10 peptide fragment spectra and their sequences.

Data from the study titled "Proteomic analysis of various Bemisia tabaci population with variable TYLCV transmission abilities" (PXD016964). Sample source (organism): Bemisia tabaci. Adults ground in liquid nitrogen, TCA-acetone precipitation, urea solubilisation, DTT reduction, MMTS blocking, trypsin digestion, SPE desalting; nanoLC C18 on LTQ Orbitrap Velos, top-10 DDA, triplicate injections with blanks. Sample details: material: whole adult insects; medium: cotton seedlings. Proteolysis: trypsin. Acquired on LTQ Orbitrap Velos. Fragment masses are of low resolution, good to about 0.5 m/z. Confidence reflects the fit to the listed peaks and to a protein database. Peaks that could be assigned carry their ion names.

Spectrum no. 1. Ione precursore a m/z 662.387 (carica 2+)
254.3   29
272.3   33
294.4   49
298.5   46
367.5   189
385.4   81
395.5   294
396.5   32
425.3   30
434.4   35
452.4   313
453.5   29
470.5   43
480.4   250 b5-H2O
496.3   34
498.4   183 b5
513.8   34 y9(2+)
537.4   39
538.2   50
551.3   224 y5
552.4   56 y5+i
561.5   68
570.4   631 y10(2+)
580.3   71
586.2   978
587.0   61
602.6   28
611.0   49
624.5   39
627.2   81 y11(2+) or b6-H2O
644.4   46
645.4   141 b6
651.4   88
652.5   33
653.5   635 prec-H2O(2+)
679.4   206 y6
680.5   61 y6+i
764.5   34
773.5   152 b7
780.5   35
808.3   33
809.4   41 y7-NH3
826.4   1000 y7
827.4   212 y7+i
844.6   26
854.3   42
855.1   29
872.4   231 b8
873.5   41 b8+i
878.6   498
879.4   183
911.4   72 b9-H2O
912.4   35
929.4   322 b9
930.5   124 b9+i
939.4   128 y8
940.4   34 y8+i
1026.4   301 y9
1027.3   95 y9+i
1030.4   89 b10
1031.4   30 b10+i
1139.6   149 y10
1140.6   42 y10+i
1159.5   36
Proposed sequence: AIISLFQVGTFK (secure, 99%)
Elemental formula: C64H102N14O16

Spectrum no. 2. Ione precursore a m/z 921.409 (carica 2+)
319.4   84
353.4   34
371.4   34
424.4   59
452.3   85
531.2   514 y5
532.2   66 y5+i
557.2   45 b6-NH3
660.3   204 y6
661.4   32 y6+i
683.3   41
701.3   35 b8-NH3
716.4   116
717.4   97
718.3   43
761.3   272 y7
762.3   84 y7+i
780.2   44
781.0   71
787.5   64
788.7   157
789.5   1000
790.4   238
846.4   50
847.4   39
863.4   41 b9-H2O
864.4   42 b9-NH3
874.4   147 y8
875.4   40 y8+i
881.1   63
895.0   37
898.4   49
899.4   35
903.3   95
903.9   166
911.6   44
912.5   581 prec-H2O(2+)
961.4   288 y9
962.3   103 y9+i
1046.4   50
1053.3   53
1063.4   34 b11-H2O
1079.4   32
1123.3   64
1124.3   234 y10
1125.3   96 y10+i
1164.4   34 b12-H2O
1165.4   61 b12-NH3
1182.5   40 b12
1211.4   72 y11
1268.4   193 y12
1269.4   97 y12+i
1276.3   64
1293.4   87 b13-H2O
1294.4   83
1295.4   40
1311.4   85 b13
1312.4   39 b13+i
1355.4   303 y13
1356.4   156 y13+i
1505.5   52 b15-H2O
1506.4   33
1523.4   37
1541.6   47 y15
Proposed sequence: QGDSVSGSYSLTEPDGSR (secure, 99%)
Elemental formula: C74H116N22O33
Source protein: Cuticle protein (BEMITA_LOCUS4200, A0A9P0C7I8)
Species: Bemisia tabaci

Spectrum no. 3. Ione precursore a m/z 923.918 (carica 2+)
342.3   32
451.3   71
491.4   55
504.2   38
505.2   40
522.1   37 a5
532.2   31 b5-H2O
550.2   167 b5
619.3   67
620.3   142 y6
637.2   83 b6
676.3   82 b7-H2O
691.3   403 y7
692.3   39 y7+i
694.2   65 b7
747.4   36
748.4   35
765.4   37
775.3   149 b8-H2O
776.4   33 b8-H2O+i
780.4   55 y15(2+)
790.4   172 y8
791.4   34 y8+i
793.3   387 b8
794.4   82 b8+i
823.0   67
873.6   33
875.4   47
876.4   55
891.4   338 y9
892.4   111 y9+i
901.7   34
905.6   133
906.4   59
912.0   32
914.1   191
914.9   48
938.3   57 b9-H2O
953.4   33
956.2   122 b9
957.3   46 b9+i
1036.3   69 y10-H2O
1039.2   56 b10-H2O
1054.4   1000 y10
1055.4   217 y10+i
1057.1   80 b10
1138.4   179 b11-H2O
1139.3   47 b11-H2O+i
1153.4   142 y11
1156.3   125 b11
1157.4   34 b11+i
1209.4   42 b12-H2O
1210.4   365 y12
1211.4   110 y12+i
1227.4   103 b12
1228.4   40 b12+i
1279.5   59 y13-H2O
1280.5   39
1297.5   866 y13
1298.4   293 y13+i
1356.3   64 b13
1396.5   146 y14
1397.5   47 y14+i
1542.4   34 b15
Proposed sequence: DGDYVSGVYTVAEADGTK (secure, 99%)
Elemental formula: C79H119N19O32
Source protein: Cuticular protein (BEMITA_LOCUS4203, A0A9P0G1F7)
Species: Bemisia tabaci

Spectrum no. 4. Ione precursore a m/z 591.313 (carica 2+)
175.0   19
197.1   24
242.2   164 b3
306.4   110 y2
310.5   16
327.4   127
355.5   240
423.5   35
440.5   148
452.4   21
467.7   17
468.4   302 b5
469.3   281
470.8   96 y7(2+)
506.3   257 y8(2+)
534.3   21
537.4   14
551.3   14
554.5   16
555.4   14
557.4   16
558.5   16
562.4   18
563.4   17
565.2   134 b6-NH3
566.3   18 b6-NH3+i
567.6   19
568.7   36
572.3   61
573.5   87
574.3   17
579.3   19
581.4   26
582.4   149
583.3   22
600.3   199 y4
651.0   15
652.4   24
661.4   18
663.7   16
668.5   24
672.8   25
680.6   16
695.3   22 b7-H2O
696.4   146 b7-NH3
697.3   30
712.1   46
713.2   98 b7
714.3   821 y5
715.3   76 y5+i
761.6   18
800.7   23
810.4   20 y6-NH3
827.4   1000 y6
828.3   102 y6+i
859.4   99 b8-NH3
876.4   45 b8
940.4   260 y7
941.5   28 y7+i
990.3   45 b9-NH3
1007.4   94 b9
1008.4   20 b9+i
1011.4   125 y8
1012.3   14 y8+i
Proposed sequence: GLAILNMYMR (secure, 99%)
Elemental formula: C52H88N14O13S2
Source protein: Uncharacterized protein (BEMITA_LOCUS5757, A0A9P0F2X0)
Species: Bemisia tabaci

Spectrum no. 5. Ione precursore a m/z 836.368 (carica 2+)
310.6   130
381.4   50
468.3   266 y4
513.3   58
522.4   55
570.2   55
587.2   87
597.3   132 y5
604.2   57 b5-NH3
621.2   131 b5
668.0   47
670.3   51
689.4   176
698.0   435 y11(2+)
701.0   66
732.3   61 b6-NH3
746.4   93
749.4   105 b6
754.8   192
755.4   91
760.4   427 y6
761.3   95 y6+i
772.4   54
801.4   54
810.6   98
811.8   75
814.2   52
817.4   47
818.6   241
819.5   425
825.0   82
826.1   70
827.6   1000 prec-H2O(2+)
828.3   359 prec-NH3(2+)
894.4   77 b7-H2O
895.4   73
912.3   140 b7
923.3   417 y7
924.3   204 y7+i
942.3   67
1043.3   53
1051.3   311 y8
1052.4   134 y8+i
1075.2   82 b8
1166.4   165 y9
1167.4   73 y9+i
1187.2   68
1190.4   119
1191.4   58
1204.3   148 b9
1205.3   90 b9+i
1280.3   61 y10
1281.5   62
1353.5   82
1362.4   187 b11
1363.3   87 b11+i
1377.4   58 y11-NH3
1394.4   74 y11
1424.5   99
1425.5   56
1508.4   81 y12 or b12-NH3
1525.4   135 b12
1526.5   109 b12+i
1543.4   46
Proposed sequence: YNNNDKYYESAYK (secure, 99%)
Elemental formula: C75H102N18O26

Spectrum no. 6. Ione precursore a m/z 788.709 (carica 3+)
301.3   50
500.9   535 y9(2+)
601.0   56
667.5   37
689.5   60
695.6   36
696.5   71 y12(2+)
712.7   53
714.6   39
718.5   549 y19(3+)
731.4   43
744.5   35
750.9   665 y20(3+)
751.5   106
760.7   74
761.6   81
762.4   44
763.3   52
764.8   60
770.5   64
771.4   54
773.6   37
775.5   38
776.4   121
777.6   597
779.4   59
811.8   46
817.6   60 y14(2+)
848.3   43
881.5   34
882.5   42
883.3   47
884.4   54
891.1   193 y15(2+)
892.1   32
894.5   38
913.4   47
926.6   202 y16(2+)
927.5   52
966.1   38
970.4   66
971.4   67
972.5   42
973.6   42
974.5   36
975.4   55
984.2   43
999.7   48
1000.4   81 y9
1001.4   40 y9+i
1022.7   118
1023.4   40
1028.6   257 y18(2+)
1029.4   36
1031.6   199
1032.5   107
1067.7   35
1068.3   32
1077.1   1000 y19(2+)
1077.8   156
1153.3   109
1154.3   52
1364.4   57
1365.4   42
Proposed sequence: NPPGFAFIEFEDPRDAEDAVK (probable, 90%)
Elemental formula: C107H154N26O35
Source protein: RRM domain-containing protein (BEMITA_LOCUS2290, A0A9P0A2P1)
Species: Bemisia tabaci

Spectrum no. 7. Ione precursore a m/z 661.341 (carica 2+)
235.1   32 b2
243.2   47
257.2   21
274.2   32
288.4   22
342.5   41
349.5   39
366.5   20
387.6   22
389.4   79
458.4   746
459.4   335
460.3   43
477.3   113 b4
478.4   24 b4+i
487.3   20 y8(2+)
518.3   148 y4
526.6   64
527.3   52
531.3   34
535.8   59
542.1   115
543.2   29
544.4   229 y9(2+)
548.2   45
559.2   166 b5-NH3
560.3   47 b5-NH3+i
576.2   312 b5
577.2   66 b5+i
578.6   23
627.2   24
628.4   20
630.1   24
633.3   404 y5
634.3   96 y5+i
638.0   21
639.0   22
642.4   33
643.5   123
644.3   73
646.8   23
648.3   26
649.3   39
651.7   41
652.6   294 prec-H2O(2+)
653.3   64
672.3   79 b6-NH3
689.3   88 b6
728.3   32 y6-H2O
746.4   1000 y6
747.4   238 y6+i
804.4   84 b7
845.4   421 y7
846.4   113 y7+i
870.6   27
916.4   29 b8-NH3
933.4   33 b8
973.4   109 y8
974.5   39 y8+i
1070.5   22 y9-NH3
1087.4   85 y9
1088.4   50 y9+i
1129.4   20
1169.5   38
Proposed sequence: YANQVIDETLR (secure, 99%)
Elemental formula: C57H92N16O20

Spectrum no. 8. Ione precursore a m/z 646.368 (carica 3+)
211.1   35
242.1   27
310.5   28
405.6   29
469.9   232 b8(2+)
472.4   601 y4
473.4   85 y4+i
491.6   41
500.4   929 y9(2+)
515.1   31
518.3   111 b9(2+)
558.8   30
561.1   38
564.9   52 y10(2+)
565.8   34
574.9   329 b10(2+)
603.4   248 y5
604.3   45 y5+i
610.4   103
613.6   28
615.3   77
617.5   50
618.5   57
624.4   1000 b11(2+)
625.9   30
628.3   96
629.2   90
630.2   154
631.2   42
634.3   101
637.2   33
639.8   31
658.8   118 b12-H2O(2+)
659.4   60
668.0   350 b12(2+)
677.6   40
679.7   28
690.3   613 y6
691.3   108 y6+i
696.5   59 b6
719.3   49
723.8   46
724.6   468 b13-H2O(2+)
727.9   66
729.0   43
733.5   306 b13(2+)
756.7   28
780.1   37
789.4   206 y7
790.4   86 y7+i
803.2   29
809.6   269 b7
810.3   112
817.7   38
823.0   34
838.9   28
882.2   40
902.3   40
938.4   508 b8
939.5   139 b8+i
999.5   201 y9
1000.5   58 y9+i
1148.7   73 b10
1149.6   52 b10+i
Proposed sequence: RPLSELLEPLVSMPISR (secure, 99%)
Elemental formula: C86H149N23O25S
Source protein: Myofilin (BEMITA_LOCUS5618, A0A9P0AAH1)
Species: Bemisia tabaci

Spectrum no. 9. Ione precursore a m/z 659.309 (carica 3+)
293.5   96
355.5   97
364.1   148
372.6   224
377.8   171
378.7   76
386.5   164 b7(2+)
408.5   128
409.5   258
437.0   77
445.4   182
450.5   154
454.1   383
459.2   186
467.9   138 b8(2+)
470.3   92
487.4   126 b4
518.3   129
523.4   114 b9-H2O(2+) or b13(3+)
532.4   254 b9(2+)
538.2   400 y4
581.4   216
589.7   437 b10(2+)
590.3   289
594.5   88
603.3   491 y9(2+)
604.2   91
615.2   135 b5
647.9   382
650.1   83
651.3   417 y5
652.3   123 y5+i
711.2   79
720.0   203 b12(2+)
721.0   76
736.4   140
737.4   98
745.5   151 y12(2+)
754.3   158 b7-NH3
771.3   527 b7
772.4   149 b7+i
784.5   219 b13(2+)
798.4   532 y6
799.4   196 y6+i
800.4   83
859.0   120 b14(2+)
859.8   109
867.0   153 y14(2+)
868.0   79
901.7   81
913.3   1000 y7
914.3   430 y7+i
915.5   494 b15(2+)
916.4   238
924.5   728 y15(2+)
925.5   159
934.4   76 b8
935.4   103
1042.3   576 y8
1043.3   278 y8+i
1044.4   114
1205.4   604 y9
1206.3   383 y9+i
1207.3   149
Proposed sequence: KDKDQGVYEDFIEC[Methylthio]LK (secure, 99%)
Elemental formula: C86H134N20O29S2
Source protein: Myosin light chain alkali (BEMITA_LOCUS13167, A0A9P0AHW2)
Species: Bemisia tabaci

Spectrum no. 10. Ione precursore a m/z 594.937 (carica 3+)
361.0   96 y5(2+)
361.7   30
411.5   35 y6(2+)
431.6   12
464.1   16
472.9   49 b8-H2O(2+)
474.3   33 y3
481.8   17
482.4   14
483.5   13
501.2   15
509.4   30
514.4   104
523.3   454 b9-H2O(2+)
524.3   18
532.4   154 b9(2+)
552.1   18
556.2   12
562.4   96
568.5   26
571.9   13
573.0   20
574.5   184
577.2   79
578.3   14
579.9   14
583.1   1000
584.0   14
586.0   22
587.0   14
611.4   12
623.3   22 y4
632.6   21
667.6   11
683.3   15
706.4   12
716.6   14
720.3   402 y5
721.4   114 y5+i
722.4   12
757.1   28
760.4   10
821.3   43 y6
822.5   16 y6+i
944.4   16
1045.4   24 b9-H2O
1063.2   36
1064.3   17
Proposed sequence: FHVQVC[Methylthio]TTTPC[Methylthio]WLR (secure, 99%)
Elemental formula: C78H119N21O19S4
Source protein: Thioredoxin-like protein (tlp, A0A2H4GDD2)
Species: Bemisia tabaci